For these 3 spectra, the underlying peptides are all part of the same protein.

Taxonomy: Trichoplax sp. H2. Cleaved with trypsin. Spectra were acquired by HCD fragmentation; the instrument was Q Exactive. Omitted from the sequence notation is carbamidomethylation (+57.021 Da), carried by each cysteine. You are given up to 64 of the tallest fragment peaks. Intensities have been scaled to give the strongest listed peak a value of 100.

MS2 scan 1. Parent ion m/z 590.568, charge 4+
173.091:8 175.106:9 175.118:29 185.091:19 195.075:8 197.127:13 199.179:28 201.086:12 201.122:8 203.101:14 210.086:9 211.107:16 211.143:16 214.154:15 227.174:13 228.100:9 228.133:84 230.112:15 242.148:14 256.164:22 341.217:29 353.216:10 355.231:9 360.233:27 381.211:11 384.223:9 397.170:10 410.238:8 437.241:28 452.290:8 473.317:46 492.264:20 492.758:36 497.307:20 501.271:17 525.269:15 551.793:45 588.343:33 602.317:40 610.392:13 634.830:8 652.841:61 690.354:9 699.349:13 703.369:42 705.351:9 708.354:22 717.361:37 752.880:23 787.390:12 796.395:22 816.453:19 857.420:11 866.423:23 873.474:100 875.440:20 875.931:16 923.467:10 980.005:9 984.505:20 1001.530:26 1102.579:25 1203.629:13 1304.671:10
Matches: {"GVVQLLGTSAETTTQGLDDLGKR": "confident, 99%"}
Annotation: 175.118 (y1); 360.233 (y3); 473.317 (y4); 588.343 (y5); 703.369 (y6); 816.453 (y7); 873.474 (y8); 437.241 (y8++); 1001.530 (y9); 501.271 (y9++); 1102.579 (y10); 551.793 (y10++); 1203.629 (y11); 602.317 (y11++); 1304.671 (y12); 652.841 (y12++); 717.361 (y13++); 752.880 (y14++); 796.395 (y15++); 256.164 (b3); 384.223 (b4); 497.307 (b5); 610.392 (b6); 984.505 (y9-NH3); 492.264 (y9-H2O++); 492.758 (y9-NH3++); 708.354 (y13-H2O++); 787.390 (y15-H2O++); 866.423 (y17-H2O++); 980.005 (y19-NH3++); 173.091 (AE-CO internal); 175.106 (TT-CO internal); 185.091 (TT-H2O internal); 199.179 (LL-CO internal); 201.086 (AE internal); 203.101 (TT internal); 214.154 (QL-CO internal); 227.174 (LL internal); 228.133 (VQ internal); 230.112 (TQ internal); 242.148 (QL internal); 341.217 (VQL internal); 355.231 (QLL internal)

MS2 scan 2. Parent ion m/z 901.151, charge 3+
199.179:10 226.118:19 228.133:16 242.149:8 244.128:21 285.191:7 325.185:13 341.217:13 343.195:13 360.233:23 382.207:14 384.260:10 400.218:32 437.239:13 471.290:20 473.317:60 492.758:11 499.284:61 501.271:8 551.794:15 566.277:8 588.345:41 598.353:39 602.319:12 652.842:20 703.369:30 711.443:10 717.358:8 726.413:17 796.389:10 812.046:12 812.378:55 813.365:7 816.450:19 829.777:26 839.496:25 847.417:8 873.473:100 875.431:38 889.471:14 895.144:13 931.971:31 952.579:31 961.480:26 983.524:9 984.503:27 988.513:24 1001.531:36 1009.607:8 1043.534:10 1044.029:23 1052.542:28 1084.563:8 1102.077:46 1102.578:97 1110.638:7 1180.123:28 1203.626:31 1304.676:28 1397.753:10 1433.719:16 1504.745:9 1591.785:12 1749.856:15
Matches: {"VDKGVVQLLGTSAETTTQGLDDLGKR": "confident, 99%"}
Annotation: 360.233 (y3); 473.317 (y4); 588.345 (y5); 703.369 (y6); 816.450 (y7); 873.473 (y8); 437.239 (y8++); 1001.531 (y9); 501.271 (y9++); 1102.578 (y10); 551.794 (y10++); 1203.626 (y11); 602.319 (y11++); 1304.676 (y12); 652.842 (y12++); 1433.719 (y13); 717.358 (y13++); 1504.745 (y14); 1591.785 (y15); 796.389 (y15++); 1749.856 (y17); 875.431 (y17++); 931.971 (y18++); 988.513 (y19++); 1052.542 (y20++); 1102.077 (y21++); 1180.123 (y23++); 829.777 (y24+++); 343.195 (b3); 400.218 (b4); 499.284 (b5); 598.353 (b6); 726.413 (b7); 839.496 (b8); 952.579 (b9); 1009.607 (b10); 1110.638 (b11); 1397.753 (b14); 983.524 (y9-H2O); 984.503 (y9-NH3); 492.758 (y9-NH3++); 1084.563 (y10-H2O); 1043.534 (y20-H2O++); 1044.029 (y20-NH3++); 325.185 (b3-H2O); 382.207 (b4-H2O); 471.290 (a5); 895.144 (prec-H2O+++); 228.133 (VQ internal); 242.149 (QL internal); 244.128 (DK internal); 285.191 (KGV internal); 341.217 (VQL internal); 384.260 (KGVV internal)

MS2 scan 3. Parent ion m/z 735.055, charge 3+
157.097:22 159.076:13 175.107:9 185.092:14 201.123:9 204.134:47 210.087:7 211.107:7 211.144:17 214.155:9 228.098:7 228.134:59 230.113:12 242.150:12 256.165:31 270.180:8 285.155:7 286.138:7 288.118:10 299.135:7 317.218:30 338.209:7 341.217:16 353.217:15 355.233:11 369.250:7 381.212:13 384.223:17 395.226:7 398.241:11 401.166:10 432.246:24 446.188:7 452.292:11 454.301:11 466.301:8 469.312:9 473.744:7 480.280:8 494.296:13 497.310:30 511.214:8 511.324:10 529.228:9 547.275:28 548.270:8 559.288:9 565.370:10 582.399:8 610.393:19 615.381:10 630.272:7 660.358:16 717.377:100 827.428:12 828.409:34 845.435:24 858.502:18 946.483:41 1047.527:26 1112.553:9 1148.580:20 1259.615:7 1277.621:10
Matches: {"GVVQLLGTSAETTTQGLDDLGK": "confident, 99%"}
Annotation: 204.134 (y2); 317.218 (y3); 432.246 (y4); 547.275 (y5); 660.358 (y6); 717.377 (y7); 845.435 (y8); 946.483 (y9); 473.744 (y9++); 1047.527 (y10); 1148.580 (y11); 1277.621 (y12); 157.097 (b2); 256.165 (b3); 384.223 (b4); 497.310 (b5); 610.393 (b6); 827.428 (y8-H2O); 828.409 (y8-NH3); 1259.615 (y12-H2O); 480.280 (b5-NH3); 469.312 (a5); 582.399 (a6); 159.076 (GT internal); 214.155 (QL-CO internal); 228.134 (VQ internal); 230.113 (TQ internal); 242.150 (QL internal); 286.138 (GLD internal); 288.118 (SAE internal); 341.217 (VQL internal); 355.233 (QLL internal); 401.166 (GLDD internal); 454.301 (VQLL internal)

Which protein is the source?
Fructose-bisphosphate aldolase (TRIADDRAFT_38271, B3S803, Trichoplax adhaerens).

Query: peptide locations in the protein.
VDKGVVQLLGTSAETTTQGLDDLGKR (106-131), GVVQLLGTSAETTTQGLDDLGK (109-130), GVVQLLGTSAETTTQGLDDLGKR (109-131).

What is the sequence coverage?
In residues: 26 of 361, or 7%.